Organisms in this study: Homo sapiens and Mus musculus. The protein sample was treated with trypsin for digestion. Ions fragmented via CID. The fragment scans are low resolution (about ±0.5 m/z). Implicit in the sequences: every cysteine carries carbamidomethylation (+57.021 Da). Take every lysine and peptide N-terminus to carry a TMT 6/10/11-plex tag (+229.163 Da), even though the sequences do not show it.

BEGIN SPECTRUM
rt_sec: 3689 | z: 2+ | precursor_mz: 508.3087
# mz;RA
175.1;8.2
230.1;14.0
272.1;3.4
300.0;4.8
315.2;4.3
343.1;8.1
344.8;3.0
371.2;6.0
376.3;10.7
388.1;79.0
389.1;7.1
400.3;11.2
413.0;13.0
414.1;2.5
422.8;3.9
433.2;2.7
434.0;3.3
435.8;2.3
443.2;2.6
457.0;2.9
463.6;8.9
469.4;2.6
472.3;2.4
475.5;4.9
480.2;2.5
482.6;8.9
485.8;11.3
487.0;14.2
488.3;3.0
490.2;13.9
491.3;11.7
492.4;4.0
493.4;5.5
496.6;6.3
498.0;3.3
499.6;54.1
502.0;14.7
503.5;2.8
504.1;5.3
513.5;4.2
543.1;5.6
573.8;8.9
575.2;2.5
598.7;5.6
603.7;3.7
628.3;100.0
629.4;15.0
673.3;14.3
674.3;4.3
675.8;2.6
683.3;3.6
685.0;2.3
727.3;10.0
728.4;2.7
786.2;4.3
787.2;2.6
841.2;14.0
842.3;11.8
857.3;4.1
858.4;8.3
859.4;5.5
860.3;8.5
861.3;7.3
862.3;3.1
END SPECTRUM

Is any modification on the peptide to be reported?
None.

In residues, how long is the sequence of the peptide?
7 residues in total.

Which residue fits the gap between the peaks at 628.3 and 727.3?
It works out to 99.0, which fits valine (V) (residue mass 99.1).

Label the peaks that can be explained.
y1 = 175.1; y3 = 388.1; y6 = 673.3; b1 = 343.1; b4 = 628.3; b5 = 727.3; b6 = 841.2; y2-NH3 = 272.1; y3-NH3 = 371.2; a1 = 315.2; parent-H2O²⁺ = 499.6; y3 M+1 = 389.1; b4 M+1 = 629.4; y6 M+1 = 674.3; b5 M+1 = 728.4

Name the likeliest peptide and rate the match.
  LGIDVNR (good, 95%)

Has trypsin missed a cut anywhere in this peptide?
No, none.

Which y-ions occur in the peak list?
y1, y3 and y6.